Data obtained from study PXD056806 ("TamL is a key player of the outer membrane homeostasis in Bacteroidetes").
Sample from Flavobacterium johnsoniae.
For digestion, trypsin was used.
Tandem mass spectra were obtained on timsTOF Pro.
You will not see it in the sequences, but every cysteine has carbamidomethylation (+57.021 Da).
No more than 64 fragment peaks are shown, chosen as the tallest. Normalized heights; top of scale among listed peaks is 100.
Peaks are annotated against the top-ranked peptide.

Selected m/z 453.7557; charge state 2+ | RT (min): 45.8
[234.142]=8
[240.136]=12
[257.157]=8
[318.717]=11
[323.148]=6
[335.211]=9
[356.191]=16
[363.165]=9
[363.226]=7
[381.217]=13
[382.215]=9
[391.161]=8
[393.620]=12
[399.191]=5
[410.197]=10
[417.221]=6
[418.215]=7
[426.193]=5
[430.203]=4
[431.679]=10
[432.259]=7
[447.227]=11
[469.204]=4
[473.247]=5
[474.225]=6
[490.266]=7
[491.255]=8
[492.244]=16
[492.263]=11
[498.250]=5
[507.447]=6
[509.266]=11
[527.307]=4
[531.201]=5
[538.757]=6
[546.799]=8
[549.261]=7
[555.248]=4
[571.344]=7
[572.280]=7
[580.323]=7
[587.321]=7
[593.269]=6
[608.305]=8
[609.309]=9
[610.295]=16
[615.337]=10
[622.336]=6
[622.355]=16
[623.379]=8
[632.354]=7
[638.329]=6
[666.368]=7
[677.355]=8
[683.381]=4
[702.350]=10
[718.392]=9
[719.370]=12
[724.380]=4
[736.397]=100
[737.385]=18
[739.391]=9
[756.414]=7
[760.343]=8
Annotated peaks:
234.142	y2
257.157	a3
356.191	int NIQ
363.165	int QFS
381.217	y3
491.255	y4-H2O
492.244	y4-NH3
509.266	y4
622.355	y5
718.392	y6-H2O
719.370	y6-NH3
736.397	y6
Leading candidate: GINIQFSK (prob. 0.99)
Elemental formula: C41H67N11O12 | Theoretical neutral mass: 905.4971 Da | Mass error: -0.2 ppm | Intensity explained: 36% | Backbone bonds with an ion: 5 of 7 | Neutral mass: 905.497 Da | Order not shown by the fragments: G1-I2, S7-K8